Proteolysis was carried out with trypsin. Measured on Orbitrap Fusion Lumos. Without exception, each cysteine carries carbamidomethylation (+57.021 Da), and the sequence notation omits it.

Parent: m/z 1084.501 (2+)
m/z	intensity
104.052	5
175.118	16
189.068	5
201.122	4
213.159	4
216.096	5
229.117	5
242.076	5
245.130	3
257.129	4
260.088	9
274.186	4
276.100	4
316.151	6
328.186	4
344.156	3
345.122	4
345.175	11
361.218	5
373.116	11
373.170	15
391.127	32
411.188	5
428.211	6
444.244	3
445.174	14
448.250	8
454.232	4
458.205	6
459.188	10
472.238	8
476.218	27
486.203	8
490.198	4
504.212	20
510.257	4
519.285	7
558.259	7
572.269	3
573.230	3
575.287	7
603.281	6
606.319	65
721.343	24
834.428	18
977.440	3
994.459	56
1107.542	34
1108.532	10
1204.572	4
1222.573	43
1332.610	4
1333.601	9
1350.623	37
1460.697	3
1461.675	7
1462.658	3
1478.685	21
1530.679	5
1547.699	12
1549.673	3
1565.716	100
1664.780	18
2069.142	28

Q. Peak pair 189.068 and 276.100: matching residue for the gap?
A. Observed difference: 87.032. Matching residue: serine (S). Residue mass: 87.032.

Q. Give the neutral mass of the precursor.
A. 2166.987 Da, i.e. (m/z − 1.00728) × 2.

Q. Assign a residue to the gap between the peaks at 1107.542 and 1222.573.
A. Gap: 115.031 | Match: aspartate (D) | Residue mass: 115.027

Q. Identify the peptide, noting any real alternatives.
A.
1. MGSDLVSQQDICIDSASSVR 99%

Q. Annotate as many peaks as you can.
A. 104.052: imm M | 175.118: y1 | 189.068: b2 | 201.122: internal-DL-CO | 213.159: internal-LV | 216.096: internal-SQ | 229.117: internal-DL | 242.076: internal-GSD-H2O | 260.088: internal-GSD | 274.186: y2 | 276.100: b3 | 316.151: internal-SDL | 328.186: internal-DLV | 344.156: internal-SQQ | 345.175: internal-ASSV | 361.218: y3 | 373.116: b4-H2O | 373.170: internal-GSDL | 391.127: b4 | 448.250: y4 | 476.218: a5 | 486.203: b5-H2O | 504.212: b5 | 519.285: y5 | 575.287: a6 | 603.281: b6 | 606.319: y6 | 721.343: y7 | 834.428: y8 | 977.440: y9-NH3 | 994.459: y9 | 1107.542: y10 | 1222.573: y11 | 1332.610: y12-H2O | 1333.601: y12-NH3 | 1350.623: y12 | 1478.685: y13 | 1547.699: y14-H2O | 1565.716: y14 | 1664.780: y15

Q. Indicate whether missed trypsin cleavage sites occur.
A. No.